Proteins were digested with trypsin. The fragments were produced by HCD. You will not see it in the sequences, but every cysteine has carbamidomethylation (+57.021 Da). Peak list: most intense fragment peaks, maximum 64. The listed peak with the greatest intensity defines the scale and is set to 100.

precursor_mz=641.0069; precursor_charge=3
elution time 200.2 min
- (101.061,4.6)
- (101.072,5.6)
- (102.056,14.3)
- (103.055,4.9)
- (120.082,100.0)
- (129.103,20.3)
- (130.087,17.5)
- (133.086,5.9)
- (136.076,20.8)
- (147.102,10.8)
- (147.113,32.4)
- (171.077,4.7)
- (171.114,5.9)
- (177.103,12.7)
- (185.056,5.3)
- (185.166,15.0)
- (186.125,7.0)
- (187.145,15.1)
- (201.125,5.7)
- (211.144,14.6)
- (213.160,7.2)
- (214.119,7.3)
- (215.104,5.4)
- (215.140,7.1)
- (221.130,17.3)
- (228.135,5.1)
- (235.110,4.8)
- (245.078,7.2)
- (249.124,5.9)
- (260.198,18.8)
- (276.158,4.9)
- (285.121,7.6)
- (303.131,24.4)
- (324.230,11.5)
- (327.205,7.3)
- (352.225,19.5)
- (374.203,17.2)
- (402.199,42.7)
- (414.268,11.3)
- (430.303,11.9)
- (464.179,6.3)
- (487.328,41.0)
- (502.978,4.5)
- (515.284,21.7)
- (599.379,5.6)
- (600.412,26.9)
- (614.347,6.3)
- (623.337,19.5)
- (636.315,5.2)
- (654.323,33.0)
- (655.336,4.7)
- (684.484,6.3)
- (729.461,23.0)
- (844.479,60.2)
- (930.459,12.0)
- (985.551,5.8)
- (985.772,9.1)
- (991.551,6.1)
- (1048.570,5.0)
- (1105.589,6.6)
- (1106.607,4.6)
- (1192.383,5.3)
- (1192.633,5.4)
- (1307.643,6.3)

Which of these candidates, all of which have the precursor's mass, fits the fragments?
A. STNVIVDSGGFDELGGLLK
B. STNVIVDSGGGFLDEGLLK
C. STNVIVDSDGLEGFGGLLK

A, STNVIVDSGGFDELGGLLK.

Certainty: high
Annotation:
imm. F	120.082
y8	844.479
b4	402.199
y5	487.328
y13++	654.323
y1	147.113
y6	600.412
b3	303.131
y7	729.461
b5	515.284
y1-H2O	129.103
y2	260.198
y1-NH3	130.087
a4	374.203
y3++	187.145
internal VI-CO	185.166
imm. E	102.056
b10	930.459
y4	430.303
b3-H2O	285.121
internal NVI	327.205
internal NV	214.119
internal VI	213.160
internal DE	245.078
internal NV-CO	186.125
y11	1105.589
y13	1307.643
b6	614.347
y9	991.551
internal LG	171.114
y12	1192.633
internal VD	215.104
internal LGG	228.135
y10	1048.570
b2-H2O	171.077